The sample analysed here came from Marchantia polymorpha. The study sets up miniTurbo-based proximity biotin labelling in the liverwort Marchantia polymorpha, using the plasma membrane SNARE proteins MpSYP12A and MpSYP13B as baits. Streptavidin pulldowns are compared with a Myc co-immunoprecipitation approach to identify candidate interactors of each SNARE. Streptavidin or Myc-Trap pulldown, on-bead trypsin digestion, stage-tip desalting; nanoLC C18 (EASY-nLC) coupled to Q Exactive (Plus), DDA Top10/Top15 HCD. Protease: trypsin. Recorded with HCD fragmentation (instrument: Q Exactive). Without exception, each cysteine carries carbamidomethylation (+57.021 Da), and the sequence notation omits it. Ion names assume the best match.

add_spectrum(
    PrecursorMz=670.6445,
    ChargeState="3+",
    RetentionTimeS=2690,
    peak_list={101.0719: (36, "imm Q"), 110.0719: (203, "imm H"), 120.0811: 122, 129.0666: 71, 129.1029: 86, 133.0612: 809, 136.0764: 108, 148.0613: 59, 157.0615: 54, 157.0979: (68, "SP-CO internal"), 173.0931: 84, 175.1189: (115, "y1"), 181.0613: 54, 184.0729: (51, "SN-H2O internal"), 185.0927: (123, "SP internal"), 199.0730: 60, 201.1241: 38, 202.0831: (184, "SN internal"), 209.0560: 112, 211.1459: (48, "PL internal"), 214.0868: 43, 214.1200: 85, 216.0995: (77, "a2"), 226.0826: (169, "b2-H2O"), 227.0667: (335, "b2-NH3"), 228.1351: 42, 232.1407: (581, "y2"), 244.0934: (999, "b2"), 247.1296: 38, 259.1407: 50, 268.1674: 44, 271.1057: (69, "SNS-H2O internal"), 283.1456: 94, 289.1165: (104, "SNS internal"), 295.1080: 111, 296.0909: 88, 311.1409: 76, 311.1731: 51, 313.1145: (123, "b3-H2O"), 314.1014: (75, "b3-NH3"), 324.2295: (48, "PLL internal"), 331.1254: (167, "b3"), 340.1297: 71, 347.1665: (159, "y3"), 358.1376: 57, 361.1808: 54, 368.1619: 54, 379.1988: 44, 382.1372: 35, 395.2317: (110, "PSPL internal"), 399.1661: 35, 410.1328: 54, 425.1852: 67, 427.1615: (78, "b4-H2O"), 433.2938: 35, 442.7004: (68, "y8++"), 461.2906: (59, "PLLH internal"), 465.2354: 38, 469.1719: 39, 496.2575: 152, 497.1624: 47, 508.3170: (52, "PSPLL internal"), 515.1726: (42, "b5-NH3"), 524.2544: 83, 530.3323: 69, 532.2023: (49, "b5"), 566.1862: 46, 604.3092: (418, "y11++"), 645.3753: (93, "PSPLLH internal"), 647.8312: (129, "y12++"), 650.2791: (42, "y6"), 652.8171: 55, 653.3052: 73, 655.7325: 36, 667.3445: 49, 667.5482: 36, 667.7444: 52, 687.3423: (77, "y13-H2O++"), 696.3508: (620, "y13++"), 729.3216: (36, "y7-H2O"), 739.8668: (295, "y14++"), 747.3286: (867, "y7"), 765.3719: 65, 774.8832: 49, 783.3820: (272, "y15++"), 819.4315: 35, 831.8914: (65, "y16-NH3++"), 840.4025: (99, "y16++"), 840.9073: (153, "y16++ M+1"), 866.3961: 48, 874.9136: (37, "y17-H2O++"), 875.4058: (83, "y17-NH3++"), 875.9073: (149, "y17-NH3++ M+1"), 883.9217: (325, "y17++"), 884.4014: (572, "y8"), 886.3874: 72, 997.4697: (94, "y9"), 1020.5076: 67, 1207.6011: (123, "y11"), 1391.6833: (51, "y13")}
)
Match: DQSNSSPSPLLHPTSDDGR
Match probability: 99%
Modified residues: none
Chemical formula: C81H128N26O34
Theoretical neutral mass: 2008.9086 Da
Precursor error: +1.5 ppm
Share of listed intensity explained: 69%
Bonds covered: 14 of 18
Precursor neutral mass: 2008.912 Da